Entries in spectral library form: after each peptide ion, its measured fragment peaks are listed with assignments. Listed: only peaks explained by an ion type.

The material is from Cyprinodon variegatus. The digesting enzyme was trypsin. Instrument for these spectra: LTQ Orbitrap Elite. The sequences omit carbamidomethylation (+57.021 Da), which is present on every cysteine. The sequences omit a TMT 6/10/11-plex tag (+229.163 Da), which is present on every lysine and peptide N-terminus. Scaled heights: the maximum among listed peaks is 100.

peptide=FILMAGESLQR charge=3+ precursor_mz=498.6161
104.053	33	imm. M
175.119	8	y1
230.170	19	whole tag
286.152	12	y2-17
303.178	8	y2
349.244	10	a1
377.238	70	b1
462.328	26	a2
490.322	100	b2
503.293	34	y4
603.406	55	b3
689.357	34	y6
734.448	15	b4
760.396	30	y7
Confidence in the match: 99%

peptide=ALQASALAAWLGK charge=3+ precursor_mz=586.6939
159.092	72	imm. W
230.170	19	whole tag
301.207	11	b1
376.275	16	y1
414.291	23	b2
433.296	100	y2
542.349	53	b3
546.380	56	y3
613.385	40	b4
682.408	89	b5-18
700.418	58	b5
732.459	16	y4
743.461	10	a6
753.447	37	b6-18
771.455	98	b6
803.494	9	y5
884.538	37	b7
955.575	28	b8
1026.616	19	b9
Confidence in the match: 99%

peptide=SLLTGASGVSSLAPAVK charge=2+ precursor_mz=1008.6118
230.170	100	whole tag
317.202	54	b1
376.277	65	y1
402.289	18	a2
430.287	60	b2
543.369	32	b3
643.435	81	y4
701.440	19	b5
714.473	20	y5
916.525	27	b8
Confidence in the match: 99%

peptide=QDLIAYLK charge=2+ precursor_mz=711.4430
136.076	5	imm. Y
230.170	86	whole tag
330.234	18	a1
342.203	5	internal DLI
358.229	18	b1
376.276	38	y1
413.241	5	internal DLIA
473.256	100	b2
489.359	23	y2
558.344	11	a3
586.339	63	b3
652.423	18	y3
671.427	7	a4
699.423	43	b4
723.461	33	y4
770.461	43	b5
836.543	10	y5
905.526	5	a6
933.525	17	b6
949.628	4	y6
1064.652	6	y7
1421.877	31	prec
Confidence in the match: 99%